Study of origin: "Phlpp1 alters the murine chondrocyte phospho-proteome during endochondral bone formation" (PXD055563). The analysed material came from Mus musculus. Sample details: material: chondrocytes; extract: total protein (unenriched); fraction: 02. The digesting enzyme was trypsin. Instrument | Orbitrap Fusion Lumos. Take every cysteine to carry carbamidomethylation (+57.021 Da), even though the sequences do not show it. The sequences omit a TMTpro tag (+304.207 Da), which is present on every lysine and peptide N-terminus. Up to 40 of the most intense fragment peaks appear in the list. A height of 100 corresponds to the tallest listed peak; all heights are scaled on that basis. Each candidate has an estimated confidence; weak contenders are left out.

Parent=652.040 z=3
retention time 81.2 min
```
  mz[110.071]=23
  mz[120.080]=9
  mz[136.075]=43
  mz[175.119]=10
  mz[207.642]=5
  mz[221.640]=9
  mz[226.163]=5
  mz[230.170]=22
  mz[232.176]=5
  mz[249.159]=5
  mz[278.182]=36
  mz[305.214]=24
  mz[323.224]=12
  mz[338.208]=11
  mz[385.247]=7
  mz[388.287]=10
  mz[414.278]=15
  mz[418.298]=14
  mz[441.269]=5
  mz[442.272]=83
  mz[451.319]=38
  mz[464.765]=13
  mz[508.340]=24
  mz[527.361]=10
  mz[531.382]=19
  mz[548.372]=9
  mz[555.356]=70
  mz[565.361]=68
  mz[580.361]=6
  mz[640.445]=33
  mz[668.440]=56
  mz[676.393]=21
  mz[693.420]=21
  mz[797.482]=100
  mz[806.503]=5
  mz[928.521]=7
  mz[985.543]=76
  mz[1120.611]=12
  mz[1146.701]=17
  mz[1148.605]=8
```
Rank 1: HLIEMGYLQGGK
Posterior probability: 99%
Molecular formula: C76[13C]14H146N18[15N]4O23S
Calculated mass: 1953.1003 Da
Share of listed intensity explained: 83%
Protein's organism: Mus musculus
Stretches of unproven order: none
Marked peaks:
110.071 → H immonium
136.075 → Y immonium
221.640 → b1++
226.163 → y1++
278.182 → b2++
305.214 → intact tag
414.278 → a1
442.272 → b1
451.319 → y1
464.765 → b5++
508.340 → y2
527.361 → a2
555.356 → b2
565.361 → y3
640.445 → a3
668.440 → b3
676.393 → y4-NH3
693.420 → y4
797.482 → b4
806.503 → y5
928.521 → b5
985.543 → b6
1120.611 → a7
1148.605 → b7